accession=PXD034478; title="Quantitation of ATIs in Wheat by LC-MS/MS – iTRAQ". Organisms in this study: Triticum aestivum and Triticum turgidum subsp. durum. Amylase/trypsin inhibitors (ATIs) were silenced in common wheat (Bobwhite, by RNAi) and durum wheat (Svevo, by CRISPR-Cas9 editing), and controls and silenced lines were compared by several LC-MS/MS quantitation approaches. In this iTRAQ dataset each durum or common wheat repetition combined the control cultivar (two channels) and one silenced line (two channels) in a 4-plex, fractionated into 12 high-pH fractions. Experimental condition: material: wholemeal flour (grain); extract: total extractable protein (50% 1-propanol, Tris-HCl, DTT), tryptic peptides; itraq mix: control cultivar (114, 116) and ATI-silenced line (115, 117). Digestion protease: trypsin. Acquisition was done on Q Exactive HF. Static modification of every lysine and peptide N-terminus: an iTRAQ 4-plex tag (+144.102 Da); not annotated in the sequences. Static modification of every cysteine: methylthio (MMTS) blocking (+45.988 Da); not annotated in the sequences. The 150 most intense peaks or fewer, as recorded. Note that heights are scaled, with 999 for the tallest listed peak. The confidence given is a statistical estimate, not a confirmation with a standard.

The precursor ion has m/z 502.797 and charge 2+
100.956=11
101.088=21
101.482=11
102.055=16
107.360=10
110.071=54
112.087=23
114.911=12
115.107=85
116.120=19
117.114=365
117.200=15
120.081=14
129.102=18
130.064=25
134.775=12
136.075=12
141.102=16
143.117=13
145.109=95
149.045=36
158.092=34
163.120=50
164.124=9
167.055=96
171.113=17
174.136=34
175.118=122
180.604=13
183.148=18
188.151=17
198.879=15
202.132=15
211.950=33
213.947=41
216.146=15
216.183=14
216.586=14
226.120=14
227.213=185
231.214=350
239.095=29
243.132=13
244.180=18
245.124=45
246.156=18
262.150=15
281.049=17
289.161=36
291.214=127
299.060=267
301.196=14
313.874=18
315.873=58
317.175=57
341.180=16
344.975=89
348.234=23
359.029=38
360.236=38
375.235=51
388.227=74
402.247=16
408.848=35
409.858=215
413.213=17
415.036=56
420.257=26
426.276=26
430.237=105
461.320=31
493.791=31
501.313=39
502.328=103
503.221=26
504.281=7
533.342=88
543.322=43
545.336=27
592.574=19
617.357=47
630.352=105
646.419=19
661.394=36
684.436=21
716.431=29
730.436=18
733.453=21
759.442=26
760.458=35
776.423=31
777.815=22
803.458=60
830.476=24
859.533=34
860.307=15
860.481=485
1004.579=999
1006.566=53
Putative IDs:
#1 GSVIELSR 0.90
Chemical formula: C40[13C]3H77N12[15N]O14
Theoretical neutral mass: 1003.5784 Da
Matched intensity: 39%
Bonds covered: 6 of 7
Residues whose order the peaks leave open: I4-E5
Fragment annotation: 102.055 Imm-E, 112.087 Imm-R-NH3, 115.107 reporter ion, 116.120 reporter ion, 117.114 reporter ion, 145.109 cleaved tag, 158.092 y1-NH3, 174.136 a1, 175.118 y1, 202.132 b1, 245.124 y2-NH3, 262.150 y2, 289.161 b2, 360.236 a3, 375.235 y3, 388.227 b3, 493.791 parent-H2O++, 617.357 y5, 630.352 b5, 716.431 y6, 803.458 y7, 830.476 b7, 1004.579 parent